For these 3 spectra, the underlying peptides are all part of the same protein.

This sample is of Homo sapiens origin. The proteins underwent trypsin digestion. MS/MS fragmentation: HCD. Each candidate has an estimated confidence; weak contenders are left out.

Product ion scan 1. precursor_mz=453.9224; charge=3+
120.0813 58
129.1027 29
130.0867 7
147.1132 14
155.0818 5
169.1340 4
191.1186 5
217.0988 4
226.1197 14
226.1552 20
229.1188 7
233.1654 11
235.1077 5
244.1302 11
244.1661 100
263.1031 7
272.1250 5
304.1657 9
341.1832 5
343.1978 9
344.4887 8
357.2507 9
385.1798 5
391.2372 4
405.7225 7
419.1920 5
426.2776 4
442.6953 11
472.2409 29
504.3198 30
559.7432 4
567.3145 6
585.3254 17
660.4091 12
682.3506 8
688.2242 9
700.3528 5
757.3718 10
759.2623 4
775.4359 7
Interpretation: KDVEIN(+0.98)GVFIPK
Match probability: 0.99
Fragment ions:
120.0813  immonium F
129.1027  y1-H2O
130.0867  y1-NH3
147.1132  y1
226.1197  b2-H2O
226.1552  y2-H2O
229.1188  int VE
244.1302  b2
244.1661  y2
272.1250  int N(+0.98)GV
304.1657  int GVF
343.1978  b3
357.2507  y3
419.1920  int N(+0.98)GVF
472.2409  b4
504.3198  y4
567.3145  b5-H2O
585.3254  b5
660.4091  y6
700.3528  b6
757.3718  b7
775.4359  y7

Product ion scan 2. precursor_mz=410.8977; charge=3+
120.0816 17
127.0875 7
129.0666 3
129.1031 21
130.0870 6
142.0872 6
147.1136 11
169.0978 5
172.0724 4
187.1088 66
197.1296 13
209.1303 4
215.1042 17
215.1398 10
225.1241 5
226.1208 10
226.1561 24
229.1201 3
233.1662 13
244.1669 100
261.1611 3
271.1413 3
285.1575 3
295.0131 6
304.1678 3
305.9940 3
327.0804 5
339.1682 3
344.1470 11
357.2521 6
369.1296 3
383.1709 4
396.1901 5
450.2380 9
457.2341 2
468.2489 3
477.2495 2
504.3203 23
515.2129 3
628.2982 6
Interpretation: DVEINGVFIPK
Match probability: 0.99
Fragment ions:
120.0816  immonium F
129.1031  y1-H2O
130.0870  y1-NH3
147.1136  y1
172.0724  int NG
187.1088  a2
215.1042  b2
226.1561  y2-H2O
229.1201  int VE
233.1662  int FI-CO
244.1669  y2
261.1611  int FI
271.1413  int NGV
285.1575  int ING
304.1678  int GVF
344.1470  b3
357.2521  y3
457.2341  b4
504.3203  y4
628.2982  b6

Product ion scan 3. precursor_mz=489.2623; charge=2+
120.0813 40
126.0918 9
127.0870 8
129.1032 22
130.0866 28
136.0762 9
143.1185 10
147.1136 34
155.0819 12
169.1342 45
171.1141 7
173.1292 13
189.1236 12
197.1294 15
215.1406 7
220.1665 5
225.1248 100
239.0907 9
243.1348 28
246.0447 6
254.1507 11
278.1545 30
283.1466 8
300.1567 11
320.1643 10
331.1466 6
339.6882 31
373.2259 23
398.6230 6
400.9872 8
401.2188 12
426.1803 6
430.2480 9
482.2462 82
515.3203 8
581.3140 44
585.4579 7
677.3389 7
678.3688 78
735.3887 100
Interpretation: (+42.01)-SLGPVGFMK
Match probability: 0.99
Fragment ions:
120.0813  immonium F
127.0870  int GP-CO
129.1032  y1-H2O
130.0866  y1-NH3
143.1185  int LG-CO
147.1136  y1
155.0819  int GP
169.1342  int PV-CO
171.1141  int LG
197.1294  int PV
215.1406  a2
225.1248  b2-H2O
243.1348  b2
254.1507  int GPV
278.1545  y2
300.1567  b3
339.6882  y6²⁺
401.2188  int PVGF
482.2462  y4
581.3140  y5
678.3688  y6
735.3887  y7

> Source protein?
Cytochrome P450 3A5 (CYP3A5, P20815).

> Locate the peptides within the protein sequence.
SLGPVGFMK (107-115), KDVEINGVFIPK (379-390), DVEINGVFIPK (380-390).

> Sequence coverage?
Residues covered: 21; residues in the protein: 502; coverage: 4%.